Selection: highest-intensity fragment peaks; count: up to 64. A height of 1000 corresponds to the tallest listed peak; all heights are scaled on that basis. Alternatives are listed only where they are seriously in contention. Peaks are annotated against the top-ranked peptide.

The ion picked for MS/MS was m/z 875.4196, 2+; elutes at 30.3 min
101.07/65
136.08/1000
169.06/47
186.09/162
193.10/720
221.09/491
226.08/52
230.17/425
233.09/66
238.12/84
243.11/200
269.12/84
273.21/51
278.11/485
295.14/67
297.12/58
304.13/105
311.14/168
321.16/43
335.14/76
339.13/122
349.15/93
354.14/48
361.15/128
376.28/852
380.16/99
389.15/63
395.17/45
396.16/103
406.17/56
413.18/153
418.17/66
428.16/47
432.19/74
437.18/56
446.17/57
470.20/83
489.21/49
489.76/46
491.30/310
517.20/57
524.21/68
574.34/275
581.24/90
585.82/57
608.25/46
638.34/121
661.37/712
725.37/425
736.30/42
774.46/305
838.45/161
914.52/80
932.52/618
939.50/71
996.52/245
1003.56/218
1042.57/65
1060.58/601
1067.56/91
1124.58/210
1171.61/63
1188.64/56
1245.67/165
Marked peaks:
mz,ion
376.28,y1
491.30,y2
638.34,y3
725.37,y4
838.45,y5
939.50,y6
996.52,y7
1067.56,y8
1124.58,y9
221.09,b2
278.11,b3
574.34,y3-CH4SO
661.37,y4-CH4SO
774.46,y5-CH4SO
932.52,y7-CH4SO
489.76,y7-H2O++
1003.56,y8-CH4SO
1060.58,y9-CH4SO
1188.64,y10-CH4SO
1245.67,y11-CH4SO
608.25,b6-H2O
736.30,b8-H2O
193.10,a2
186.09,internal GQ
243.11,internal GQG
349.15,internal YGQ
406.17,internal GYGQ
101.07,imm(Q)
136.08,imm(Y)
230.17,intact tag
Shortlist:
1. GYGYGQGAGTLSM[+15.9949]DK[+229.1629]: near certain
Modified residues: oxidation on M13 and a TMT 6/10/11-plex tag on K15
Precursor mass error: +0.2 ppm
Matched intensity: 78%
Backbone bonds with an ion: 11 of 14
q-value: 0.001
Source protein: Cysteine and glycine-rich protein 1 (Csrp1, P47875)
Protein positions: 70-84
Organism: Rattus norvegicus

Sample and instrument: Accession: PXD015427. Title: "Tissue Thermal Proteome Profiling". The biological source of the sample is Rattus norvegicus. Proteins were cut into peptides with trypsin. Acquisition details: instrument Q Exactive, fragmentation HCD.